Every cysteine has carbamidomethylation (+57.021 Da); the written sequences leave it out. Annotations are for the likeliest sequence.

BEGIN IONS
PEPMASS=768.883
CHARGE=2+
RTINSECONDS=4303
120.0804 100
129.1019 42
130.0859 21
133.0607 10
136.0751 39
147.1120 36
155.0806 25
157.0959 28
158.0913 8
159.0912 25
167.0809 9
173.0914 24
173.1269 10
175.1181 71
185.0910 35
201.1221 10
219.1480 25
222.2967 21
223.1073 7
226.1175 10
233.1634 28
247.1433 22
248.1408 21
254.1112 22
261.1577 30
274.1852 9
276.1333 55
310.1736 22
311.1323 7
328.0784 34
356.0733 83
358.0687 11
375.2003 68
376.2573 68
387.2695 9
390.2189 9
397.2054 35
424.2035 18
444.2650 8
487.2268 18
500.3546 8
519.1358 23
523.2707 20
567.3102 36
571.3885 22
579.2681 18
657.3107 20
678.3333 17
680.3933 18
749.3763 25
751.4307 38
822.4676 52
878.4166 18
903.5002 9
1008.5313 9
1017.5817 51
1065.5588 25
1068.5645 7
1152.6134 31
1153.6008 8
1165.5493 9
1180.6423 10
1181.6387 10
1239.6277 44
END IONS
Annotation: 147.1120 = y1 +K | 310.1736 = y2 +Y | 397.2054 = y3 +S | 567.3102 = y5 +GL | 680.3933 = y6 +L | 751.4307 = y7 +A | 822.4676 = y8 +A | 1065.5588 = y10 +GW | 1239.6277 = y12 +SS | 129.1019 = y1-H2O | 130.0859 = y1-NH3 | 173.0914 = a2 | 136.0751 = immonium Y | 159.0912 = immonium W
Putative IDs:
* EAPSSGWAALGLSYK - very strong
Chemical formula: C70H105N17O22
Calculated mass: 1535.7620 Da
Cleavages seen: 9 of 14
Protein: Gamma-tubulin complex component 4 (Tubgcp4, Q9D4F8)
Protein's organism: Mus musculus
Stretches of unproven order: E1-P3, G6-W7, G11-L12

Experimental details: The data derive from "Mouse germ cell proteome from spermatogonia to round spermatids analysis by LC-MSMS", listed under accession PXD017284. Sample source (organism): Mus musculus. The sample: material: male germ cells; fraction: fraction 4. Protease used: trypsin. Acquired on Q Exactive HF with HCD.